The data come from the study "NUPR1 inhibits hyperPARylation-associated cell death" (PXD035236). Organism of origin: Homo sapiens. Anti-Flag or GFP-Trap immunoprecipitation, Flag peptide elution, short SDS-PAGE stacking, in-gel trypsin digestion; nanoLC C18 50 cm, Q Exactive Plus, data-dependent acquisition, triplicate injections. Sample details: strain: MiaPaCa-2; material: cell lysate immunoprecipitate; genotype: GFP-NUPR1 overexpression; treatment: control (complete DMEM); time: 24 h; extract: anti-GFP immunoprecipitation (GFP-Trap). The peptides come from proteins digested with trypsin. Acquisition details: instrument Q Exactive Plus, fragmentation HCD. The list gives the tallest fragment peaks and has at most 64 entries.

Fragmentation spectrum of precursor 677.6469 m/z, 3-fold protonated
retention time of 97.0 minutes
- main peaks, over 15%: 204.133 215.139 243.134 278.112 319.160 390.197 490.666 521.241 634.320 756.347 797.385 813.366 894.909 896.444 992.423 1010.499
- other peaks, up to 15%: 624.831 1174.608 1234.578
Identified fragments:
a2 215.139
b2 243.134
y4 521.241
y2 319.160
internal YN 278.112
y14 2+ 894.909
y3 390.197
y6 797.385
y5 634.320
y13 2+ 813.366
y12 2+ 756.347
y8 1010.499
y7 896.444
y10 1234.578
Proposed peptide: LEYNYNSHNVYIMAD[+57.0215]K
Match confidence: 0.60
Also possible: LEYNYNSHNVYIMADK[+57.0215], 0.15
Localization is not certain.
Precursor neutral mass: 2029.919 Da